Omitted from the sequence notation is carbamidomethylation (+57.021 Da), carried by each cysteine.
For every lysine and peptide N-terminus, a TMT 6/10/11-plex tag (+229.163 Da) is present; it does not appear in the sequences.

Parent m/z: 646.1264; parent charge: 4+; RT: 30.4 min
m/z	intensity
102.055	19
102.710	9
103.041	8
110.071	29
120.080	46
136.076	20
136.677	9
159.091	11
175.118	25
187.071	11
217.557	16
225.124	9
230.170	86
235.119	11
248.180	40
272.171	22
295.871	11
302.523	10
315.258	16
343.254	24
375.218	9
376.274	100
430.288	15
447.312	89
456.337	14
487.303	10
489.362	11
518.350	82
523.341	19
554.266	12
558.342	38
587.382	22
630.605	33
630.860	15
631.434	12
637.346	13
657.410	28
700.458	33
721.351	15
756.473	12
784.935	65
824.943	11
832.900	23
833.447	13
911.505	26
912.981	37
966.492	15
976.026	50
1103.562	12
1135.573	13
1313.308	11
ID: IIMIVTDGRPQDPVGEIAAK 0.99
PTMs: only the fixed ones
Elemental formula: C109[13C]8H199N27[15N]2O33S
Theoretical neutral mass: 2580.4715 Da
Bonds covered: 10 of 19
Protein: Matrilin 2 (MATN2, A0A8V0YIR4)
Taxon: Gallus gallus
Residues whose order the peaks leave open: V5-D12, P13-G15
Marked peaks: 102.055: immonium E, 187.071: GE internal, 230.170: tag ion, 315.258: a1, 343.254: b1, 376.274: y1, 430.288: y2-NH3, 447.312: y2, 456.337: b2, 518.350: y3, 587.382: b3, 631.434: y4, 700.458: b4, 784.935: b12²⁺, 824.943: b13-NH3²⁺, 911.505: b15²⁺, 976.026: b16²⁺

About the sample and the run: The specimen is from Gallus gallus. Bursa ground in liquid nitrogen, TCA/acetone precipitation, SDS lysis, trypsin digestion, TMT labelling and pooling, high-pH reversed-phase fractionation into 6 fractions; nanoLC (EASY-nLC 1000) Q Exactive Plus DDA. Recorded for this sample: strain: specific-pathogen-free chicken; material: bursa of Fabricius; fraction: 5. Digestion protease: trypsin. MS/MS on Q Exactive Plus, fragmentation by HCD.